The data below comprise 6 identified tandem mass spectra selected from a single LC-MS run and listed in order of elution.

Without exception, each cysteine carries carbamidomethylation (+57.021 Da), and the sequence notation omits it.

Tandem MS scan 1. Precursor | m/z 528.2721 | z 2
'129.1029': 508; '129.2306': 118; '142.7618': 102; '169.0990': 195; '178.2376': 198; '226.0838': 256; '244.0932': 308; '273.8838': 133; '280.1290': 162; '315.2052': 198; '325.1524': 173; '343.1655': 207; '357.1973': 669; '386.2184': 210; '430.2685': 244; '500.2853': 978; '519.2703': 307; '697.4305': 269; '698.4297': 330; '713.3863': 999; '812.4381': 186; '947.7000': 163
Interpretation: QDVPATEPAK [high]
Protein match: 26S proteasome non-ATPase regulatory subunit 3 (rpn-3, Q04908)
Peaks accounted for:
mz,ion
315.2052,y3
713.3863,y7
357.1973,y7 2+
244.0932,b2
343.1655,b3
129.1029,y1-H2O
226.0838,b2-H2O
325.1524,b3-H2O
519.2703,prec-H2O 2+
169.0990,internal PA

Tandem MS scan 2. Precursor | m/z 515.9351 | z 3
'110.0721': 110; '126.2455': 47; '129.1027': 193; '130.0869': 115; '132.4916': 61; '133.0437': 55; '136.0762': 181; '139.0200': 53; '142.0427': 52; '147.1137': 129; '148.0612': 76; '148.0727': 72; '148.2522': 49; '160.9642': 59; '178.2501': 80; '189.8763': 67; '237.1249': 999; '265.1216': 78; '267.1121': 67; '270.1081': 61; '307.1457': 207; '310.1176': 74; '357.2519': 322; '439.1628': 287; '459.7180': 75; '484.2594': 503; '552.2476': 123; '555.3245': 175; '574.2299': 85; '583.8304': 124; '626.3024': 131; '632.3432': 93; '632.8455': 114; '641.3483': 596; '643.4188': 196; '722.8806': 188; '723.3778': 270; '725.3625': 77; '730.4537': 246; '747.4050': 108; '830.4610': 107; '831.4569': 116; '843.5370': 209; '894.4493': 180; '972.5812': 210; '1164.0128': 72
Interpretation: TYDGHEISTGKPLK [very high]
Protein match: RRM domain-containing protein (hrpr-1, Q9NLD1)
Peaks accounted for:
mz,ion
147.1137,y1
357.2519,y3
643.4188,y6
730.4537,y7
843.5370,y8
972.5812,y9
555.3245,y10 2+
583.8304,y11 2+
641.3483,y12 2+
722.8806,y13 2+
265.1216,b2
574.2299,b5
129.1027,y1-H2O
130.0869,y1-NH3
632.3432,y12-H2O 2+
237.1249,a2
267.1121,internal HE
310.1176,internal DGH
439.1628,internal DGHE
110.0721,imm. H
136.0762,imm. Y
632.8455,y12-H2O 2+ 13C
723.3778,y13 2+ 13C

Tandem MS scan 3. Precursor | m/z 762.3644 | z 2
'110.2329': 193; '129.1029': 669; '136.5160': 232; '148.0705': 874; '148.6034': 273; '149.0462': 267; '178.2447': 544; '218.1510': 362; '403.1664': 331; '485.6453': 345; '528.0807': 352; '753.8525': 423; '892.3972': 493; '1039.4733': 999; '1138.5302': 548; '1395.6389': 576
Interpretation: KEQVFEEASEEAK [high]
Peaks accounted for:
mz,ion
218.1510,y2
892.3972,y8
1039.4733,y9
1138.5302,y10
1395.6389,y12
129.1029,y1-H2O
753.8525,prec-NH3 2+

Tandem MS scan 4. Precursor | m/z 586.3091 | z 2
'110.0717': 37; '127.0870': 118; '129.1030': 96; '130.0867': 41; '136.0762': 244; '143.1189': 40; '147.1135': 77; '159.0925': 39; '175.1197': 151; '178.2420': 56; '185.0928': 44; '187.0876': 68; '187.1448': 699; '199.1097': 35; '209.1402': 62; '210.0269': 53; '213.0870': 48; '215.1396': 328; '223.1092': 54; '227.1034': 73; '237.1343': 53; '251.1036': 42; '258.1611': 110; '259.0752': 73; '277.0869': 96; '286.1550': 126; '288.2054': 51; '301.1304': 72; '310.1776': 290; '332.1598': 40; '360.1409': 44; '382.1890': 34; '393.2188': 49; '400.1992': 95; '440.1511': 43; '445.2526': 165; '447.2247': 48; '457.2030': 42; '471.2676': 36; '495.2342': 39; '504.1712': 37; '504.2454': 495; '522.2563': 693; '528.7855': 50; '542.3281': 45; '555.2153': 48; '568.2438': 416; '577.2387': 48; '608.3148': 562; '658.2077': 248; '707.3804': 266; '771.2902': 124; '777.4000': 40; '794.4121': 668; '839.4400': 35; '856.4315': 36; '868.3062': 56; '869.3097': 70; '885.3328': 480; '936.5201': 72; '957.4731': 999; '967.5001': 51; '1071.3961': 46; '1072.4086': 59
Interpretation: TLYSVYGNVR [very high]
Protein match: Fibronectin type-III domain-containing protein (let-805, Q9UB28)
Peaks accounted for:
mz,ion
175.1197,y1
445.2526,y4
608.3148,y5
707.3804,y6
794.4121,y7
957.4731,y8
215.1396,b2
777.4000,y7-NH3
447.2247,b4-H2O
187.1448,a2
223.1092,internal YS-CO
251.1036,internal YS
136.0762,imm. Y

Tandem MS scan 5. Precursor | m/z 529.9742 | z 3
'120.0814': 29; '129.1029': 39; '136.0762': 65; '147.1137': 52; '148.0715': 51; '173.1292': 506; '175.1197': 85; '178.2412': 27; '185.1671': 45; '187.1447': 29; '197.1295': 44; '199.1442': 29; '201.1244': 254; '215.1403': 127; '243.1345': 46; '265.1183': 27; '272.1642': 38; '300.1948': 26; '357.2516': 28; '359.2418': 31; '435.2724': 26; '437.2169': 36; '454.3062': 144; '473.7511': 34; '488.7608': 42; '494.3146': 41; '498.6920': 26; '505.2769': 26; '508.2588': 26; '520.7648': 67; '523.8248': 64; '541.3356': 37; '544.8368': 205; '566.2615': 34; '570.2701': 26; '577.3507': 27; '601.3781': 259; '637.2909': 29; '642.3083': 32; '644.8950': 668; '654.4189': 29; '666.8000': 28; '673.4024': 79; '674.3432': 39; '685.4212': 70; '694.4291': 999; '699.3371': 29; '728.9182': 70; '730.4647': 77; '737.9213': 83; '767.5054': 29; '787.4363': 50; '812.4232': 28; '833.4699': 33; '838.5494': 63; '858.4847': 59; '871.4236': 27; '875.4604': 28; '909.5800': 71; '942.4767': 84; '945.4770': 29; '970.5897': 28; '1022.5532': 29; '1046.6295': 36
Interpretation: LEDALHAALLSPPLK [very high]
Protein match: Actin-related protein 2/3 complex subunit 5 (arx-7, O61861)
Peaks accounted for:
mz,ion
147.1137,y1
357.2516,y3
454.3062,y4
541.3356,y5
654.4189,y6
767.5054,y7
838.5494,y8
909.5800,y9
1046.6295,y10
523.8248,y10 2+
673.4024,y13 2+
737.9213,y14 2+
243.1345,b2
129.1029,y1-H2O
728.9182,y14-H2O 2+
215.1403,a2

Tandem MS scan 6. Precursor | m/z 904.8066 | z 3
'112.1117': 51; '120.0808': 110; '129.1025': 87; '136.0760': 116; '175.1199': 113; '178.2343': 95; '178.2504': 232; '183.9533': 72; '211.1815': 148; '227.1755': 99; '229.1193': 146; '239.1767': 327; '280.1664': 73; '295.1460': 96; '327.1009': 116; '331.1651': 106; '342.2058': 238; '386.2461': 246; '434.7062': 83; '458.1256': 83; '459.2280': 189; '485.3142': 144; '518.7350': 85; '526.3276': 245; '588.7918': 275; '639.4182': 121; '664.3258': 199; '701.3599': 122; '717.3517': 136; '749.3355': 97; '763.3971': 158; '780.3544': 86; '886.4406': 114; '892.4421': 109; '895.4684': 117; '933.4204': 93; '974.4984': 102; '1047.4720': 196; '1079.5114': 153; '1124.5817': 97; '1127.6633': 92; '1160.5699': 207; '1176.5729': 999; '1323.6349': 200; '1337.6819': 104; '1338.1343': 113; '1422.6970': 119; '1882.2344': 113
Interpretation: DILIAILDTGVDPSLPGMQVTTTGER [high]
Protein match: Tripeptidyl-peptidase 2 (tpp-2, Q09541)
Peaks accounted for:
mz,ion
175.1199,y1
664.3258,y6
763.3971,y7
1079.5114,y10
1176.5729,y11
588.7918,y11 2+
229.1193,b2
342.2058,b3
526.3276,b5
639.4182,b6

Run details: The sample was obtained from Caenorhabditis elegans. Experimental condition: material: whole body; genotype: wild type; treatment: Pseudomonas lurida MYb11; time: 12 h post L4 (young adult); medium: peptone-free medium plates. The protease here was trypsin. Spectra were acquired by HCD fragmentation; the instrument was Orbitrap Fusion Lumos.